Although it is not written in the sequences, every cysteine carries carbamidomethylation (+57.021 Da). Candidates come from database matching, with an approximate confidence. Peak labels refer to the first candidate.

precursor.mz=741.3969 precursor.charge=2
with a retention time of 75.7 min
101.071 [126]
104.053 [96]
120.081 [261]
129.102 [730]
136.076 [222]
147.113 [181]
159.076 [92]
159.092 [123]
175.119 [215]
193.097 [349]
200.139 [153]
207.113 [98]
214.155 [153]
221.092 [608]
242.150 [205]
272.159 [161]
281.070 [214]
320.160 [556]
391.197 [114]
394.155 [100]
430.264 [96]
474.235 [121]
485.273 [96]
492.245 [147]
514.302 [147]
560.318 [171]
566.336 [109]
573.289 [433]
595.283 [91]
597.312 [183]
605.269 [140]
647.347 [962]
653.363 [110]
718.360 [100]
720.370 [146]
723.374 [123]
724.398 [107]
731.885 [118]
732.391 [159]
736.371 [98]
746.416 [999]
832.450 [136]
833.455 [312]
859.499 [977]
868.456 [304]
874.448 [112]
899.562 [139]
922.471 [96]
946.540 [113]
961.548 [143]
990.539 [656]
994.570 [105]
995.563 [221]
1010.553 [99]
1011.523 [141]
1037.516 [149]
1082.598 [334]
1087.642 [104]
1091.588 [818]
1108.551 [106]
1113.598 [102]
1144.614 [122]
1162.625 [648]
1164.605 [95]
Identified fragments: y1 +R = 175.119 | y5 = 560.318 | y6 +S = 647.347 | y7 +V = 746.416 | y8 +L = 859.499 | y9 +M = 990.539 | y10 +T = 1091.588 | y11 +A = 1162.625 | b2 +GY = 221.092 | b3 +V = 320.160 | b4 +A = 391.197 | b5 +T = 492.245 | b7 +ML = 736.371 | b9 +VS = 922.471 | y11-H2O = 1144.614 | b5-H2O = 474.235 | b7-H2O = 718.360 | a2 = 193.097 | p-H2O^2+ = 732.391 | internal GT = 159.076 | internal VAT = 272.159 | M immonium = 104.053 | Y immonium = 136.076
Possible identities:
* GYVATMLVSNGTLR - 0.90
Elemental formula: C64H108N18O20S
Monoisotopic mass: 1480.7708 Da
Matched intensity: 55%
Bonds covered: 9 of 13
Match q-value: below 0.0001
Protein match: Translation initiation factor IF-2 (infB, A0A415NFG4)
Protein's organism: Bacteroides intestinalis
Neutral mass: 1480.779 Da
Order taken from the database: G1-Y2, N10-L13

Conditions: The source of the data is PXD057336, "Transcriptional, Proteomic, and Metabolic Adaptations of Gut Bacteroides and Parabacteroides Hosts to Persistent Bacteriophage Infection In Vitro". Peptides were generated by digestion with trypsin. Acquisition details: instrument Orbitrap Exploris 480, fragmentation HCD.